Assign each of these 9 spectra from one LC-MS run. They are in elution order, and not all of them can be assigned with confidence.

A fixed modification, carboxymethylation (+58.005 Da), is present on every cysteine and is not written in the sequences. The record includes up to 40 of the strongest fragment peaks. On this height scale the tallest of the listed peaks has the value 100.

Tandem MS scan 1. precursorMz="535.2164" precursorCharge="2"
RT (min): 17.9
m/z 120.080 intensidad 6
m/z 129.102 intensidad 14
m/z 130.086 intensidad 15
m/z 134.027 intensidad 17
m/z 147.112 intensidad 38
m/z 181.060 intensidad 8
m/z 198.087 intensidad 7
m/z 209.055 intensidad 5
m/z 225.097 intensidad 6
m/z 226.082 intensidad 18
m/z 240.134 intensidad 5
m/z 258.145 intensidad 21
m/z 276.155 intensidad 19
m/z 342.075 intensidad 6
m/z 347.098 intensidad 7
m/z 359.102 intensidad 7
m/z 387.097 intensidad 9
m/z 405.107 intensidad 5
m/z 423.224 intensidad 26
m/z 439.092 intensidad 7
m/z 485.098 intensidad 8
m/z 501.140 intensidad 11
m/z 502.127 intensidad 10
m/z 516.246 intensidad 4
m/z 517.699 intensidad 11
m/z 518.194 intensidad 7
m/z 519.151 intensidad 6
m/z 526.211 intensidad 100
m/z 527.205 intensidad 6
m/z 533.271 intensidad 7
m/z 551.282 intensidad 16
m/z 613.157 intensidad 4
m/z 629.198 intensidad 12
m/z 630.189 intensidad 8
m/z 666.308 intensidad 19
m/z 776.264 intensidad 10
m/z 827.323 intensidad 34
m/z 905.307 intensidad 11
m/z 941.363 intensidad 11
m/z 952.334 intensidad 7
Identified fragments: 147.112 y1 +K, 276.155 y2 +E, 423.224 y3 +F, 551.282 y4 +Q, 666.308 y5 +D, 827.323 y6 +C, 941.363 y7 +N, 519.151 b4, 129.102 y1-H2O, 130.086 y1-NH3, 258.145 y2-H2O, 533.271 y4-H2O, 225.097 b2-H2O, 226.082 b2-NH3, 387.097 b3-NH3, 501.140 b4-H2O, 502.127 b4-NH3, 629.198 b5-H2O, 776.264 b6-H2O, 905.307 b7-H2O, 526.211 precursor-H2O²⁺, 405.107 internal CDQ, 120.080 imm(F)
Best match: QNCDQFEK
Probability correct: 0.99
Could also be: none found

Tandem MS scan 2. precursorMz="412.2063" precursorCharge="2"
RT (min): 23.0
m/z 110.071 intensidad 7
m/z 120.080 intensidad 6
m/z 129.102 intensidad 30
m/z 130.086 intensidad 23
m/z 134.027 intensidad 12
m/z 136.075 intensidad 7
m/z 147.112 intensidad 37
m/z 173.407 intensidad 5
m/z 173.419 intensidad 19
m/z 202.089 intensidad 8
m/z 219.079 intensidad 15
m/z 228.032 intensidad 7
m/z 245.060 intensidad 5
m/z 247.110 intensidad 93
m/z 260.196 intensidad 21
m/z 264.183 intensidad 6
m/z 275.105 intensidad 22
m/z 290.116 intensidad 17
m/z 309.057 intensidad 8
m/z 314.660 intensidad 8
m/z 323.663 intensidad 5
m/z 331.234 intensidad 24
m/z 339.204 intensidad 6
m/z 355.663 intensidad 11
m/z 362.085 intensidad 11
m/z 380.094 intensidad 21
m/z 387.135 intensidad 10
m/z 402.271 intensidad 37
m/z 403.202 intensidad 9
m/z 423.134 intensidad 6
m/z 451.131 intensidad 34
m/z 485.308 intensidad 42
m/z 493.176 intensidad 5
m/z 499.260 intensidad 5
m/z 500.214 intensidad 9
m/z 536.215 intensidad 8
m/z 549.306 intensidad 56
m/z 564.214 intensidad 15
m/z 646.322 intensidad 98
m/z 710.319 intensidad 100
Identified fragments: 147.112 y1 +K, 260.196 y2 +L, 331.234 y3 +A, 402.271 y4 +A, 549.306 y5 +M[Oxidation], 710.319 y6 +C, 355.663 y6²⁺, 275.105 b2 +LC, 493.176 b4 +M[Oxidation]A, 564.214 b5 +A, 129.102 y1-H2O, 130.086 y1-NH3, 485.308 y5-CH4SO, 646.322 y6-CH4SO, 323.663 y6-CH4SO²⁺, 500.214 b5-CH4SO, 247.110 a2, 536.215 a5, 403.202 precursor-H2O²⁺, 219.079 internal M[Oxidation]A, 290.116 internal M[Oxidation]AA, 309.057 internal CM[Oxidation], 380.094 internal CM[Oxidation]A, 451.131 internal CM[Oxidation]AA
Best match: LCM[Oxidation]AALK
Probability correct: 0.99
Could also be: none found

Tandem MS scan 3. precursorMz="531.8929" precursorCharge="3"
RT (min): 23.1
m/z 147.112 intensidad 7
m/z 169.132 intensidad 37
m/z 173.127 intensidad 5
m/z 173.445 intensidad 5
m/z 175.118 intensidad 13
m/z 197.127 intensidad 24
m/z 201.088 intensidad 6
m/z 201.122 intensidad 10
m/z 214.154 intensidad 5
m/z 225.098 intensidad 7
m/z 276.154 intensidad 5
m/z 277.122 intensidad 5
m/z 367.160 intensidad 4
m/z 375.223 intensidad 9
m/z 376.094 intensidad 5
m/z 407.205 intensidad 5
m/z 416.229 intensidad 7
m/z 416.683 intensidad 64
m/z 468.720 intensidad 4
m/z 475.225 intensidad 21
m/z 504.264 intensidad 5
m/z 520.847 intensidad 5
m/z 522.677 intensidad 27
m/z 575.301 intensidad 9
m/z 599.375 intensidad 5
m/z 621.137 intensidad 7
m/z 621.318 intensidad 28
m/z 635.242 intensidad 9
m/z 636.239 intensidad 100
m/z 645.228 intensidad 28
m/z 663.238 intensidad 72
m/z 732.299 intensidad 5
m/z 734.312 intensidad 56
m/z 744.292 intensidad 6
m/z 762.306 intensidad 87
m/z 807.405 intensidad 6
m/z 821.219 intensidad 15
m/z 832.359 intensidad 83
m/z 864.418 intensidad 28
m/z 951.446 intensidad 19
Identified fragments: 175.118 y1 +R, 475.225 y4 +GQD, 636.239 y5 +C, 832.359 y7 +PV, 416.683 y7²⁺, 663.238 b5, 762.306 b6 +V, 645.228 b5-H2O, 744.292 b6-H2O, 635.242 a5, 734.312 a6, 169.132 internal VP-CO, 197.127 internal VP
Best match: REECSVPVCGQDR
Probability correct: 0.90
Could also be: none found

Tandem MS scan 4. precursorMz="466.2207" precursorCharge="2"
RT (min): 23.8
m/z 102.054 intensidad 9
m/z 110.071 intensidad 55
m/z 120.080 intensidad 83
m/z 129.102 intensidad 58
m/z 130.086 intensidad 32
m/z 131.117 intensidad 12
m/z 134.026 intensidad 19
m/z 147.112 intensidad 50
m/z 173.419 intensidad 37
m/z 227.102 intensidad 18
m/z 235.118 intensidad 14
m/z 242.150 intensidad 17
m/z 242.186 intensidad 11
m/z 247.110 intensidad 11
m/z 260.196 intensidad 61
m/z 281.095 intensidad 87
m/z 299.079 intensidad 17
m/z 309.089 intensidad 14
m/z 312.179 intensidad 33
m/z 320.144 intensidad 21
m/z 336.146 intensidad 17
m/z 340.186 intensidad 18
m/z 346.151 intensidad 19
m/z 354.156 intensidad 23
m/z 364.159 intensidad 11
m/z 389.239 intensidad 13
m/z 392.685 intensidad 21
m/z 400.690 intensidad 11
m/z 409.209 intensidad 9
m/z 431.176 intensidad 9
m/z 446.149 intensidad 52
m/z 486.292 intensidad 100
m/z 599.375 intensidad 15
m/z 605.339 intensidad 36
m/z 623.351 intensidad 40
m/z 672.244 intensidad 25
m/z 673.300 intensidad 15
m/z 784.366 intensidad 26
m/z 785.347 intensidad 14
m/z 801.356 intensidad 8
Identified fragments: 147.112 y1 +K, 260.196 y2 +L, 389.239 y3 +E, 486.292 y4 +P, 623.351 y5 +H, 312.179 y5²⁺, 784.366 y6 +C, 392.685 y6²⁺, 309.089 b2 +FC, 446.149 b3 +H, 672.244 b5 +PE, 129.102 y1-H2O, 130.086 y1-NH3, 242.186 y2-H2O, 605.339 y5-H2O, 281.095 a2, 227.102 internal PE, 235.118 internal HP, 299.079 internal CH, 340.186 internal PEL, 346.151 internal HPE-H2O, 364.159 internal HPE, 102.054 imm(E), 110.071 imm(H), 120.080 imm(F)
Best match: FCHPELK
Probability correct: 0.99
Could also be: none found

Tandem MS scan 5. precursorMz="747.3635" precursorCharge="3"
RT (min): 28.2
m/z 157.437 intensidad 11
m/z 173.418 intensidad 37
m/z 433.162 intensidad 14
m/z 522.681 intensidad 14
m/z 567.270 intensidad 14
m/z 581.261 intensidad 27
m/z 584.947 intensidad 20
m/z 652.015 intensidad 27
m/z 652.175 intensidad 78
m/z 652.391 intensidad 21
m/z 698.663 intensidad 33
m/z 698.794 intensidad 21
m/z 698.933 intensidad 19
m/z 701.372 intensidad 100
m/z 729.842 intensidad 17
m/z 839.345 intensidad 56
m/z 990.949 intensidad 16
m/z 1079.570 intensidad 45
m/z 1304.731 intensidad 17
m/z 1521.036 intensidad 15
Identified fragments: 1079.570 y10, 701.372 y13²⁺ +PPQ, 839.345 b7, 581.261 b10²⁺ +PPQ, 990.949 b18²⁺
Best match: TCRPEGHPPQPEAPQEPALK
Probability correct: 0.60
Could also be: something unlisted (0.40)

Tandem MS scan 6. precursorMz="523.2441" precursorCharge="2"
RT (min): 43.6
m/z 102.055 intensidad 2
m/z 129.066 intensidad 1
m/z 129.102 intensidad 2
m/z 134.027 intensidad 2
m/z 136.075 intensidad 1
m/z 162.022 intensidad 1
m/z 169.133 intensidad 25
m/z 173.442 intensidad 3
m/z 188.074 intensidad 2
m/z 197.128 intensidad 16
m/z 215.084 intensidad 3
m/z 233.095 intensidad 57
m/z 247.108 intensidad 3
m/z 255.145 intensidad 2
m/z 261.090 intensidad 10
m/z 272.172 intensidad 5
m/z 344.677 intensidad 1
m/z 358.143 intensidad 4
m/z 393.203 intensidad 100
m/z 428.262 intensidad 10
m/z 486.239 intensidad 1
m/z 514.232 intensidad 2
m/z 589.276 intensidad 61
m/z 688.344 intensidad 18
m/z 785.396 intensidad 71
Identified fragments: 272.172 y2 +PR, 428.262 y4 +GV, 589.276 y5 +C, 688.344 y6 +V, 344.677 y6²⁺, 785.396 y7 +P, 393.203 y7²⁺, 261.090 b2 +CV, 358.143 b3 +P, 255.145 y2-NH3, 134.027 a1, 233.095 a2, 169.133 internal VP-CO, 197.128 internal VP, 514.232 internal PVCGV
Best match: CVPVCGVPR
Probability correct: 0.99
Could also be: none found

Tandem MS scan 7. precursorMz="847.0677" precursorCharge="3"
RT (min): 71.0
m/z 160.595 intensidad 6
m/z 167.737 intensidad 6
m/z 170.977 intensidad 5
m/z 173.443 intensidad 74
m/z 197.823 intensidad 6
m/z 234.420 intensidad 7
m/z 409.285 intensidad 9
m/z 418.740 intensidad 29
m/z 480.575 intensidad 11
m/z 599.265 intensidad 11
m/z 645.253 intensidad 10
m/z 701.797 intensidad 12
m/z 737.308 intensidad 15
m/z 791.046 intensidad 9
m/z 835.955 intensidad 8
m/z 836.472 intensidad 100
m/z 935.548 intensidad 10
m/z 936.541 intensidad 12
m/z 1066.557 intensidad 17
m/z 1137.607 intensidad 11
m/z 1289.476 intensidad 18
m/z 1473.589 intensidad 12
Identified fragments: 836.472 y8, 418.740 y8²⁺, 935.548 y9 +V, 1137.607 y11 +AM, 1289.476 b10, 645.253 b10²⁺, 701.797 b11²⁺ +L, 737.308 b12²⁺ +A
Best match: KSVDDYQECYLAMVPSHAVVAR
Probability correct: 0.60
Could also be: something unlisted (0.40)

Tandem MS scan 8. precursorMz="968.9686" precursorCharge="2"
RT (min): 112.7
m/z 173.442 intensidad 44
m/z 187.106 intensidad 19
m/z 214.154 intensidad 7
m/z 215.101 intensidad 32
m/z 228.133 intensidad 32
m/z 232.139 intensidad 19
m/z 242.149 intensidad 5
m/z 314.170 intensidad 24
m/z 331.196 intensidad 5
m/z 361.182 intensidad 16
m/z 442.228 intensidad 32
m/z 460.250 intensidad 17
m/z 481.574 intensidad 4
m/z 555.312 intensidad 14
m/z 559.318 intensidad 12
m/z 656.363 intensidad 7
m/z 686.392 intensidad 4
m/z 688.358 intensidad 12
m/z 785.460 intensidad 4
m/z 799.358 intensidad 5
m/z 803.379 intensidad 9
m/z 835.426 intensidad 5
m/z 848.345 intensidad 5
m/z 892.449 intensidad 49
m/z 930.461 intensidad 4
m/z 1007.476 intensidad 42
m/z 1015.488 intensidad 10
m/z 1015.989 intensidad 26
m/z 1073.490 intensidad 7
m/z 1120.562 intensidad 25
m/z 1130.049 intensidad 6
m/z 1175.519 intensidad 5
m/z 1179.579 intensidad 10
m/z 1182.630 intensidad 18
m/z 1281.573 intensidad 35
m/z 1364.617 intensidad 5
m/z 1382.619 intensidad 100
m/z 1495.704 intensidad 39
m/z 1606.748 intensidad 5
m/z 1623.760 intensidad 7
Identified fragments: 232.139 y2 +GR, 361.182 y3 +E, 460.250 y4 +V, 559.318 y5 +V, 688.358 y6 +E, 835.426 y7 +F, 892.449 y8 +G, 1007.476 y9 +D, 1120.562 y10 +L, 1281.573 y11 +C, 1382.619 y12 +T, 1495.704 y13 +I, 1623.760 y14 +Q, 215.101 b2 +DV, 314.170 b3 +V, 442.228 b4 +Q, 555.312 b5 +I, 656.363 b6 +T, 930.461 b8 +CL, 1364.617 y12-H2O, 1606.748 y14-NH3, 803.379 y14-H2O²⁺, 799.358 b7-H2O, 187.106 a2, 214.154 internal QI-CO, 228.133 internal VQ, 242.149 internal QI
Best match: DVVQITCLDGFEVVEGR
Probability correct: 0.99
Could also be: none found

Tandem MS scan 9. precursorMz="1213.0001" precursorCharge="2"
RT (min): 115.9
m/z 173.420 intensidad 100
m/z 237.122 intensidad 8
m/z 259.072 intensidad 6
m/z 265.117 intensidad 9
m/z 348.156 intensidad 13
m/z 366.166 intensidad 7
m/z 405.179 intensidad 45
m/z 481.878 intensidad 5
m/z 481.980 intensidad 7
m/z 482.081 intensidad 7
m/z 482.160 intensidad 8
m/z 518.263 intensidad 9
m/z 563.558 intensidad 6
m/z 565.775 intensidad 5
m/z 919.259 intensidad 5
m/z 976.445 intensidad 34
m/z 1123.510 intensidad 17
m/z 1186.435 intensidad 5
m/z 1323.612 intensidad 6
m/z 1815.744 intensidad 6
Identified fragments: 405.179 y3 +PCK, 518.263 y4 +I, 976.445 y8, 1123.510 y9 +F, 265.117 b2 +TY, 366.166 b3 +T, 348.156 b3-H2O, 237.122 a2, 259.072 internal PC
Best match: TYTVGCEECTVFPCLSIPCK
Probability correct: 0.90
Could also be: none found

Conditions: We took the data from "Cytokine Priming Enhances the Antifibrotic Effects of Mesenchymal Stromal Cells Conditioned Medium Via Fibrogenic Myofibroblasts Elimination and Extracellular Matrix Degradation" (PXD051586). The sample was prepared from Homo sapiens. Experimental condition: strain: adipose-derived mesenchymal stromal cells; material: conditioned medium; treatment: none (resting); extract: proteins retained on 3 kDa filter. The enzyme used for digestion was trypsin. Tandem mass spectra were obtained on Orbitrap Fusion.